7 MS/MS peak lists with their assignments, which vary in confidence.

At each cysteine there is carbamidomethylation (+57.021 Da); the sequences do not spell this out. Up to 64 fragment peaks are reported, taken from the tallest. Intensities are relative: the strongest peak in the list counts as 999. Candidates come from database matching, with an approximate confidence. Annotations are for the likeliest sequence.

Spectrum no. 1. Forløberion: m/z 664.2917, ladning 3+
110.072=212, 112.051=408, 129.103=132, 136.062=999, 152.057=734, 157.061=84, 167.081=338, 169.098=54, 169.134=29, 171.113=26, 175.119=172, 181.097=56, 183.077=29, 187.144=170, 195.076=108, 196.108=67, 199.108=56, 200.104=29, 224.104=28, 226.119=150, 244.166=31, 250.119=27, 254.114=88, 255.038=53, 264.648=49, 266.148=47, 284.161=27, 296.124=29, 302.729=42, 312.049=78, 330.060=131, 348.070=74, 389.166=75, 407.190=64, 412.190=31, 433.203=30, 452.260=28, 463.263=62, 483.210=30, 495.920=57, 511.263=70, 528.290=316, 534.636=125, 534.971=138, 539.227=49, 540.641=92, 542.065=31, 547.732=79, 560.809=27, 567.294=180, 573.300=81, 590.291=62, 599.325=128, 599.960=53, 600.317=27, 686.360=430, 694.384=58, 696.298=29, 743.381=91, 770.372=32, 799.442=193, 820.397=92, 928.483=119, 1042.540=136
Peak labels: 175.12 [y1+ +R], 528.29 [y4+ +PQQ], 264.65 [y4++], 599.33 [y5+ +A], 686.36 [y6+ +S], 799.44 [y7+ +I], 928.48 [y8+ +E], 1042.54 [y9+ +N], 590.29 [y10++ +H], 820.40 [y15++], 255.04 [b2+ +SS[Phospho]], 511.26 [y4-NH3+], 157.06 [b2-H3PO4+], 254.11 [b3-H3PO4+], 483.21 [b10-H3PO4++], 547.73 [b11-H3PO4++], 110.07 [Imm-H]
Proposed sequence: SS[Phospho]PTSTNGHNEISAPQQR, probability 75%; or S[Phospho]SPTSTNGHNEISAPQQR, probability 20%
Protein: HCNGP-domain-containing protein (NCU07364, Q7S0B9) | Measured neutral mass: 1989.853 Da

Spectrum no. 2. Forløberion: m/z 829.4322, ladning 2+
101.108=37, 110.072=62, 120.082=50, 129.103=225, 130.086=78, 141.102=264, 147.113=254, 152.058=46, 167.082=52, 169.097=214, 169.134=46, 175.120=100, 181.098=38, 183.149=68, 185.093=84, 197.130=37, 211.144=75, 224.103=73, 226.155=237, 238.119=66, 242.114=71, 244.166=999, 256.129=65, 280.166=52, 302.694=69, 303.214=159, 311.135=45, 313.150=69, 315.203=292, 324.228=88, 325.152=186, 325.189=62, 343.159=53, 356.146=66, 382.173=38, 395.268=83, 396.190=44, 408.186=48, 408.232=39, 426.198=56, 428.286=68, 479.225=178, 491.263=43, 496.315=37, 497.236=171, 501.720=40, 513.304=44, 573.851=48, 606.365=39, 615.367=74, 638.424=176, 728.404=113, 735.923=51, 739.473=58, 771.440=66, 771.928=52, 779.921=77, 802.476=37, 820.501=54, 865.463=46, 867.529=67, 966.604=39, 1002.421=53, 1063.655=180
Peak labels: 147.11 [y1+ +K], 244.17 [y2+ +P], 315.20 [y3+ +A], 428.29 [y4+ +L], 638.42 [y6+ +PL], 739.47 [y7+ +T], 867.53 [y8+ +Q], 966.60 [y9+ +V], 1063.66 [y10+ +P], 169.10 [b2+ +AP], 256.13 [b3+ +S], 313.15 [b4+ +G], 129.10 [y1-H2O+], 130.09 [y1-NH3+], 226.16 [y2-H2O+], 573.85 [y11-H3PO4++], 238.12 [b3-H2O+], 396.19 [b5-H2O+], 497.24 [b6-H3PO4+], 1002.42 [b10-H2O+], 141.10 [a2+], 167.08 [int. PS-H2O], 169.13 [int. PV-CO], 183.15 [int. PL-CO], 185.09 [int. PS], 197.13 [int. PV], 211.14 [int. PL], 224.10 [int. PSG-H2O], 242.11 [int. PSG], 324.23 [int. PLL], 325.19 [int. PVQ], 343.16 [int. PSGT], 395.27 [int. PLLA], 101.11 [Imm-K]
Proposed sequence: APSGTT[Phospho]PVQTPLLAPK, probability 90%; or APSGT[Phospho]TPVQTPLLAPK, probability 10%
Chemical formula: C71H121N18O25P | Monoisotopic mass: 1656.8488 Da | Intensity explained: 69% | Protein: Transcription initiation factor TFIID subunit 7 (NCU03095, Q7SCZ2) | Measured neutral mass: 1656.850 Da

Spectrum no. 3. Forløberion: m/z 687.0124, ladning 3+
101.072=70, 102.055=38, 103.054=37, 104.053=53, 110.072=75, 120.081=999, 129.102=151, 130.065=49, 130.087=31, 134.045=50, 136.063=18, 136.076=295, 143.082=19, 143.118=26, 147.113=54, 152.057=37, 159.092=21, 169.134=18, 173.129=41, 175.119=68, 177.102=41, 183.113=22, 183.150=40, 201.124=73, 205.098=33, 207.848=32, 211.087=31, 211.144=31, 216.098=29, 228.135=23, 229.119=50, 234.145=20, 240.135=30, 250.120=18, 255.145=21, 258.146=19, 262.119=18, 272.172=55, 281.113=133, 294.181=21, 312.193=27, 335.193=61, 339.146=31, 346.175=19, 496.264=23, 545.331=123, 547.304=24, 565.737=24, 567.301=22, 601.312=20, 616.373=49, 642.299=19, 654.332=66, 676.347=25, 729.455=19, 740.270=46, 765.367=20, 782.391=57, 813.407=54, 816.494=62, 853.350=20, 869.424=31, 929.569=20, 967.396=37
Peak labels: 147.11 [y1+ +K], 234.15 [y2+ +S], 335.19 [y3+ +T], 545.33 [y5+ +PL], 616.37 [y6+ +A], 729.46 [y7+ +L], 816.49 [y8+ +S], 929.57 [y9+ +L], 740.27 [b6+], 853.35 [b7+ +L], 967.40 [b8+ +N], 565.74 [b9++ +Y], 129.10 [y1-H2O+], 130.09 [y1-NH3+], 159.09 [y3-H2O++], 642.30 [b6-H3PO4+], 869.42 [b8-H3PO4+], 294.18 [int. PLT-H2O], 312.19 [int. PLT], 136.08 [Imm-Y]
Proposed sequence: NRSS[Phospho]TNLNYLSLAPLTSK, probability 45%; or NRS[Phospho]STNLNYLSLAPLTSK, probability 35%; or NRSST[Phospho]NLNYLSLAPLTSK, probability 20%
Protein: Uncharacterized protein (NCU01487, Q7RXU5) | Measured neutral mass: 2058.015 Da

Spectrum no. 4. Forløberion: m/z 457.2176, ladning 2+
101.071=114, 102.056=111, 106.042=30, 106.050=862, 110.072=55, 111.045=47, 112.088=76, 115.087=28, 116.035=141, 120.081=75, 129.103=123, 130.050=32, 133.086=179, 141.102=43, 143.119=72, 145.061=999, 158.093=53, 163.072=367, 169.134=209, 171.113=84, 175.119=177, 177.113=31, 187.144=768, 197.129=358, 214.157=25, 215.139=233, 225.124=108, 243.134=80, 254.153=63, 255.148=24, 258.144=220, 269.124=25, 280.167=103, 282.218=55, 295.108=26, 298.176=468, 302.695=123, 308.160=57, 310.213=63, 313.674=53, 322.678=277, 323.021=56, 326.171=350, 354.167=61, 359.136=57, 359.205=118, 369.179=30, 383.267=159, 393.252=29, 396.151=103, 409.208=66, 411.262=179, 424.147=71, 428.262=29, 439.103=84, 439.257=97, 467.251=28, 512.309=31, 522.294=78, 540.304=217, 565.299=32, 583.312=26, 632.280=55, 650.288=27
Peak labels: 106.05 [y1+ +S], 163.07 [y2+ +G], 215.14 [b2+ +TL], 396.15 [b3+ +T[Phospho]], 145.06 [y2-H2O+], 258.14 [y3-H2O+], 197.13 [b2-H2O+], 298.18 [b3-H3PO4+], 411.26 [b4-H3PO4+], 540.30 [b5-H3PO4+], 187.14 [a2+], 143.12 [int. LG-CO], 171.11 [int. LG], 225.12 [int. LE-H2O], 243.13 [int. LE], 295.11 [int. LT[Phospho]], 424.15 [int. T[Phospho]LE], 102.06 [Imm-E]
Proposed sequence: TLT[Phospho]LELGS, probability 80%; or T[Phospho]LTLELGS, probability 20%
Protein: Uncharacterized protein (NCU07192, Q1K5V2) | Measured neutral mass: 912.421 Da

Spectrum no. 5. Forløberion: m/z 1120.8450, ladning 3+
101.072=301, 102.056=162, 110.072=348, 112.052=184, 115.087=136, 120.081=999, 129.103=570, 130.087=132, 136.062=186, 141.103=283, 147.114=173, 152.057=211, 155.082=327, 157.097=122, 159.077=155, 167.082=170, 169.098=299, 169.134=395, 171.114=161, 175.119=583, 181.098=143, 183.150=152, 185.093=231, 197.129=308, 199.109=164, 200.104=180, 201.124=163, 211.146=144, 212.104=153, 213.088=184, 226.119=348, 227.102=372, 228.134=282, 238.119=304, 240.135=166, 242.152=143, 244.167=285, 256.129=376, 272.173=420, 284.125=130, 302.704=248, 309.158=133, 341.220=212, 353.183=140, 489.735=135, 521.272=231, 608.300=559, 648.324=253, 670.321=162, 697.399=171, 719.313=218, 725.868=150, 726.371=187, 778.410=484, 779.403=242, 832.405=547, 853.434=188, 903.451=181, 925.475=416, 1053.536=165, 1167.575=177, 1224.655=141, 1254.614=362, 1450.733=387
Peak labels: 175.12 [y1+ +R], 521.27 [y5+], 608.30 [y6+ +S], 778.41 [y8+ +GI], 925.48 [y9+ +F], 1053.54 [y10+ +Q], 1167.58 [y11+ +N], 1254.61 [y12+ +S], 1450.73 [y14+ +PV], 725.87 [y14++], 853.43 [y17++ +PGT], 719.31 [b12++], 489.74 [b9-H3PO4++], 670.32 [b12-H3PO4++], 238.12 [int. PGT-H2O], 256.13 [int. PGT], 353.18 [int. PGTP], 101.07 [Imm-Q], 110.07 [Imm-H], 120.08 [Imm-F], 726.37 [y14++ iso1]
Proposed sequence: KLS[Phospho]VSHNDDVFDMSPGTPVSNQFGISGSTTR, probability 45%; or KLSVS[Phospho]HNDDVFDMSPGTPVSNQFGISGSTTR, probability 45%
Protein: MIT domain-containing protein (NCU05926, Q7S0P7) | Measured neutral mass: 3359.513 Da

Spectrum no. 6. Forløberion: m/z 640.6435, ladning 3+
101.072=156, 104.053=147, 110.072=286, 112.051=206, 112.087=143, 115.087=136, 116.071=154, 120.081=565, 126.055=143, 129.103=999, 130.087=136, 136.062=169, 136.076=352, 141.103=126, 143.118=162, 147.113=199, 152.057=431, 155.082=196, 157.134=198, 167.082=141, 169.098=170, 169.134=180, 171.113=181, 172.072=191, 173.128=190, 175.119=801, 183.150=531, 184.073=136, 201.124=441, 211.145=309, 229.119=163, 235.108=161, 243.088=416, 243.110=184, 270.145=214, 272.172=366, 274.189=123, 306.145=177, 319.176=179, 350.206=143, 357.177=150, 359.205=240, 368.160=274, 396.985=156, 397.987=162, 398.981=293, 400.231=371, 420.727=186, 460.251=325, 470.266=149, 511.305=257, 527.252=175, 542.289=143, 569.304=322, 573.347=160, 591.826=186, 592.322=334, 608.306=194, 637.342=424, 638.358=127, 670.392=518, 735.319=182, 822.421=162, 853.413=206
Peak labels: 175.12 [y1+ +R], 400.23 [y3+ +PQ], 735.32 [y6+ +PGT[Phospho]], 368.16 [y6++], 229.12 [b2+ +LD], 470.27 [b5+ +LGA], 637.34 [y6-H3PO4+], 319.18 [y6-H3PO4++], 822.42 [y9-H3PO4+], 201.12 [a2+], 101.07 [Imm-Q], 112.09 [Imm-R-NH3]
Proposed sequence: LDLGAISSSGVGGAPGT[Phospho]PQR, probability 90%
Chemical formula: C77H131N24O31P | Monoisotopic mass: 1918.9150 Da | Intensity explained: 22% | Protein: AP-3 complex subunit delta (NCU04652, Q1K6G3) | Measured neutral mass: 1918.909 Da

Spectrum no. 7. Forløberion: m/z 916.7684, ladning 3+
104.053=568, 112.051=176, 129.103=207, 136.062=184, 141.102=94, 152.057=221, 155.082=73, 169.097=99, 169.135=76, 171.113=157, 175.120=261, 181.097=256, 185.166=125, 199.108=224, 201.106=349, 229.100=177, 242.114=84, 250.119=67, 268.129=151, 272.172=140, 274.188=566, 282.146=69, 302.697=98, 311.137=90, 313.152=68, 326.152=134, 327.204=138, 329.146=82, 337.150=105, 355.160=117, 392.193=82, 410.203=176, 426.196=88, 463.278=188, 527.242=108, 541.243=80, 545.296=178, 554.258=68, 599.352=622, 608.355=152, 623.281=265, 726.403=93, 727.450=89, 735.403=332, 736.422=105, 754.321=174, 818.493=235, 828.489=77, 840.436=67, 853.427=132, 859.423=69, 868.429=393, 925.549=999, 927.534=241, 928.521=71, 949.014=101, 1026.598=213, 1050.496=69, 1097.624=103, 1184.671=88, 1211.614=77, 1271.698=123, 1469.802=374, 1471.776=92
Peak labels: 175.12 [y1+ +R], 274.19 [y2+ +V], 599.35 [y5+ +PVE], 727.45 [y6+ +K], 828.49 [y7+ +T], 925.55 [y8+ +P], 463.28 [y8++], 1026.60 [y9+ +T], 1097.62 [y10+ +A], 1184.67 [y11+ +S], 1271.70 [y12+ +S], 1469.80 [y14+ +PT], 735.40 [y14++], 949.01 [y19++], 229.10 [b2+ +MP], 326.15 [b3+ +P], 541.24 [b5+ +SQ], 726.40 [y14-H2O++], 1211.61 [y25-H3PO4++], 754.32 [b8-H3PO4+], 201.11 [a2+], 155.08 [int. PG], 171.11 [int. PT-CO], 181.10 [int. PT-H2O], 199.11 [int. PT], 242.11 [int. PGS], 282.15 [int. PPS], 313.15 [int. PSQ], 327.20 [int. PTK], 329.15 [int. PGSS], 410.20 [int. PPSQ], 554.26 [int. PPSQSG], 104.05 [Imm-M]
Proposed sequence: MPPSQSGS[Phospho]PGSSVPTSSATPTKPVEVR, probability 70%; or MPPSQS[Phospho]GSPGSSVPTSSATPTKPVEVR, probability 25%
Protein: Snf1 kinase complex beta-subunit Gal83 (NCU03837, Q7S744) | Measured neutral mass: 2747.283 Da

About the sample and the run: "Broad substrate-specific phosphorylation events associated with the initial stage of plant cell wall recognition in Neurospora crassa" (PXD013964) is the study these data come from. Organism(s): Neurospora crassa. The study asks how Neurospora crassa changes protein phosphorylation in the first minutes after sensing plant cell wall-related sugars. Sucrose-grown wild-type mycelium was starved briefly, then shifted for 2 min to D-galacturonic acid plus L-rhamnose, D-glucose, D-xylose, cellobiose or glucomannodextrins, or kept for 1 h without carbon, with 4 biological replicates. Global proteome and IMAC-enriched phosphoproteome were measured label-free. Digestion of the proteins employed trypsin. Measurements were performed with Q Exactive as the instrument.